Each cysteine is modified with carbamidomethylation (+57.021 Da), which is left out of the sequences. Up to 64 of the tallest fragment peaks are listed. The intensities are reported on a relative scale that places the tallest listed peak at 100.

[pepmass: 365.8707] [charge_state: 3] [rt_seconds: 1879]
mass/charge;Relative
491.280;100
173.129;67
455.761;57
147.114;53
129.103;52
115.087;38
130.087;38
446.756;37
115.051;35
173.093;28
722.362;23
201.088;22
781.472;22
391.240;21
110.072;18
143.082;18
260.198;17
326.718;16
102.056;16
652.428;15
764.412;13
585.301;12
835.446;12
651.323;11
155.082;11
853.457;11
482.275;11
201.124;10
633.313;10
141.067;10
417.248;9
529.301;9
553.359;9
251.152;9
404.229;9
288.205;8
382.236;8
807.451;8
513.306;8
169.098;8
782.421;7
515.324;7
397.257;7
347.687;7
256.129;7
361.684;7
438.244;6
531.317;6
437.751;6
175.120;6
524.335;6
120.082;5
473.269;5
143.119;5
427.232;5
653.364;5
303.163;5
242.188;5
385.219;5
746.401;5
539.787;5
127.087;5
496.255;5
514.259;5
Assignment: (carb)-AAEEVRHLK, 99%
Modified residues: carbamylation on the N-terminus | Calculated monoisotopic mass: 1094.5833 Da | Cleavages seen: 8 of 8 | Protein's organism: Homo sapiens | Neutral mass: 1094.590 Da | Order not shown by the fragments: none
Peak assignments:
y8(2+) 491.280
y7(2+) 455.761
y1 147.114
y1-H2O 129.103
y1-NH3 130.087
y7-H2O(2+) 446.756
b1 115.051
internal AE-CO 173.093
internal AE 201.088
y6 781.472
y6(2+) 391.240
H immonium 110.072
y2 260.198
y5(2+) 326.718
E immonium 102.056
y5 652.428
y8-H2O(2+) 482.275
y4 553.359
internal HL 251.152
y6-H2O(2+) 382.236
y3 397.257
y2-H2O 242.188
internal EVR 385.219

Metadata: Derived from Homo sapiens. Recorded for this sample: method: Q Exactive, LC-MS/MS. The protease here was trypsin. Precursors were fragmented using HCD.